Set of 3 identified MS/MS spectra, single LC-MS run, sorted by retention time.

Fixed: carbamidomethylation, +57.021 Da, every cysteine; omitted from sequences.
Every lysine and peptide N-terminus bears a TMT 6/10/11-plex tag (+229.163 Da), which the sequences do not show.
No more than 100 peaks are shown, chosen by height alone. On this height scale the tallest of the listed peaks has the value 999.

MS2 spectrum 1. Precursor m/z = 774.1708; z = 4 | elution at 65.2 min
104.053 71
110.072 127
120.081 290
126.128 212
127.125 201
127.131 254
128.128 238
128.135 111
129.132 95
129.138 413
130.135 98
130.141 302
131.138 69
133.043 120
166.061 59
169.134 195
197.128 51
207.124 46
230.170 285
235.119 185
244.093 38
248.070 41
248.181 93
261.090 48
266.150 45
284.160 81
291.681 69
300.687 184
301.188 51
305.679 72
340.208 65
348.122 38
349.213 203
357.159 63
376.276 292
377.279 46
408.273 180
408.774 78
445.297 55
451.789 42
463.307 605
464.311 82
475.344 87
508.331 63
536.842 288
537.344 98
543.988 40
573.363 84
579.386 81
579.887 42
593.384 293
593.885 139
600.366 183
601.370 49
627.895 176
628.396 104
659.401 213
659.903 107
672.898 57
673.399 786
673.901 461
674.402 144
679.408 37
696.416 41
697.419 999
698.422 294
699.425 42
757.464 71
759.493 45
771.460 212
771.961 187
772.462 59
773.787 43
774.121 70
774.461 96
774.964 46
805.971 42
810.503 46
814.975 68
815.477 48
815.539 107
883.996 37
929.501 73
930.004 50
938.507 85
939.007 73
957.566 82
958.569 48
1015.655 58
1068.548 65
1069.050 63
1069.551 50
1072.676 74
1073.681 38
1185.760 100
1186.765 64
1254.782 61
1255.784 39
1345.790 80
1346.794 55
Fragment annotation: 104.05 immonium M | 110.07 immonium H | 120.08 immonium F | 126.13 reporter | 127.13 reporter | 127.13 reporter | 128.13 reporter | 128.14 reporter | 129.13 reporter | 129.14 reporter | 130.14 reporter | 130.14 reporter | 131.14 reporter | 133.04 immonium C(cam) | 169.13 int(PV-CO) | 197.13 int(PV) | 207.12 int(PH-CO) | 230.17 cleaved tag | 235.12 int(PH) | 248.07 int(SC) | 261.09 int(ME) | 266.15 int(PVS-H2O) | 284.16 int(PVS) | 291.68 y3-H2O++ | 300.69 y3++ | 301.19 y3++ isotope | 340.21 y4-H2O++ | 348.12 int(SME) | 349.21 y4++ | 357.16 int(CPV) | 376.28 y1 | 377.28 y1 isotope | 408.27 b3++ | 408.77 b3++ isotope | 445.30 y2-H2O | 451.79 b4++ | 463.31 y2 | 464.31 y2 isotope | 508.33 b5++ | 536.84 b6++ | 537.34 b6++ isotope | 593.38 b7++ | 593.89 b7++ isotope | 600.37 y3 | 601.37 y3 isotope | 673.40 b8++ | 673.90 b8++ isotope | 674.40 b8++ 2nd isotope | 679.41 y4-H2O | 697.42 y4 | 698.42 y4 isotope | 699.43 y4 2nd isotope | 771.46 b10++ | 771.96 b10++ isotope | 772.46 b10++ 2nd isotope | 805.97 b11-H2O++ | 810.50 y5 | 814.98 b11++ | 815.48 b11++ isotope | 815.54 b3 | 929.50 b13-H2O++ | 930.00 b13-H2O++ isotope | 938.51 b13++ | 939.01 b13++ isotope | 957.57 y6 | 958.57 y6 isotope | 1015.66 b5 | 1068.55 b15++ | 1069.05 b15++ isotope | 1069.55 b15++ 2nd isotope | 1072.68 b6 | 1073.68 b6 isotope | 1185.76 b7 | 1186.77 b7 isotope | 1345.79 b8 | 1346.79 b8 isotope
Top hit: KLDSLGLCPVSCSMEFIPHSK with an M+1 precursor (0.99)

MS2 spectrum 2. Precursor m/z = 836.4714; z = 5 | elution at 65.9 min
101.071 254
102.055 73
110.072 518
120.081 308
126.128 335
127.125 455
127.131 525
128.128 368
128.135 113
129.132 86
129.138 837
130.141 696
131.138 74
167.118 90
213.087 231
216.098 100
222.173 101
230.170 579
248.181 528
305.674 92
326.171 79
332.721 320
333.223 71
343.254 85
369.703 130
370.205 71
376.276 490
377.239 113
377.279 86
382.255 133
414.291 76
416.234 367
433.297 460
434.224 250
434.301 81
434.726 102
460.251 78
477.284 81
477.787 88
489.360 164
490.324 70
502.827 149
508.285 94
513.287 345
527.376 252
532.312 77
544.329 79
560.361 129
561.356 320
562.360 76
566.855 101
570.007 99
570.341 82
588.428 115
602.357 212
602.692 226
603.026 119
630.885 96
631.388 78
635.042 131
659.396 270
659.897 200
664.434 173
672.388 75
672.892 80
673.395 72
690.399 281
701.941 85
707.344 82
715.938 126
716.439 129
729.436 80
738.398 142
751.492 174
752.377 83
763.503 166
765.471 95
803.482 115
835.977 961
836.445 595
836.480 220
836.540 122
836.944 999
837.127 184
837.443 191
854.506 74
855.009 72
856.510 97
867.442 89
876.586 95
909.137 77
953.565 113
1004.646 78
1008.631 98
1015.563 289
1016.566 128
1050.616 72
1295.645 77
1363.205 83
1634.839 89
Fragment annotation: 101.07 immonium Q | 102.06 immonium E | 110.07 immonium H | 126.13 reporter | 127.13 reporter | 127.13 reporter | 128.13 reporter | 128.14 reporter | 129.13 reporter | 129.14 reporter | 130.14 reporter | 131.14 reporter | 230.17 cleaved tag | 326.17 int(VPE) | 332.72 b4++ | 333.22 b4++ isotope | 343.25 b1 | 376.28 y1 | 377.28 y1 isotope | 382.26 b5++ | 414.29 b2 | 433.30 y2 | 434.30 y2 isotope | 502.83 b7++ | 508.29 y7++ | 527.38 b3 | 544.33 y3-NH3 | 561.36 y3 | 562.36 y3 isotope | 566.86 b8++ | 630.89 b9++ | 631.39 b9++ isotope | 659.40 b10++ | 659.90 b10++ isotope | 664.43 b4 | 672.39 y4-H2O | 673.40 y4-H2O isotope | 690.40 y4 | 715.94 b11++ | 716.44 b11++ isotope | 763.50 b5 | 765.47 b12++ | 803.48 y5 | 876.59 b6 | 1004.65 b7 | 1015.56 y7 | 1016.57 y7 isotope
Top hit: LALHVLQQQGLVPEHVESRPLYSPLQPDIEQGK with an M+1 precursor (0.98)

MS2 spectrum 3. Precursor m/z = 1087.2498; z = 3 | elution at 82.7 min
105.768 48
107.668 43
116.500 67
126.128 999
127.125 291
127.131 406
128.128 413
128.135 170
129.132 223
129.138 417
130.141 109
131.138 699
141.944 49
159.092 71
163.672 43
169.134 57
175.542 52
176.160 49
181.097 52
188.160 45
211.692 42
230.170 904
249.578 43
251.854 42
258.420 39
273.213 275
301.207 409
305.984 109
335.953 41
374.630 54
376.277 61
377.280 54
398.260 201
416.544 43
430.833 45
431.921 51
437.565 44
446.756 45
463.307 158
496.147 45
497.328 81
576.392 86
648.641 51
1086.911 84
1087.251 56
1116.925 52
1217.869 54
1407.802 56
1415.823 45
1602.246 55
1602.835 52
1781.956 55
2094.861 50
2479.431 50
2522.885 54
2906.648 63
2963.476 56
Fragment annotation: 126.13 reporter | 127.13 reporter | 127.13 reporter | 128.13 reporter | 128.14 reporter | 129.13 reporter | 129.14 reporter | 130.14 reporter | 131.14 reporter | 159.09 immonium W | 230.17 cleaved tag | 273.21 a1 | 301.21 b1 | 376.28 y1 | 398.26 b2 | 463.31 y2 | 497.33 b3 | 576.39 y3 | 1415.82 y11-NH3
Top hit: APVPTGEVYFADSFDRGSLSGWILSK with an M+2 precursor (0.90)

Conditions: Taxon: Mus musculus. Sample conditions: strain: C57BL/6J; material: heart left ventricle. Digestion of the proteins employed trypsin. The instrument in this experiment was Q Exactive; ions were fragmented by HCD.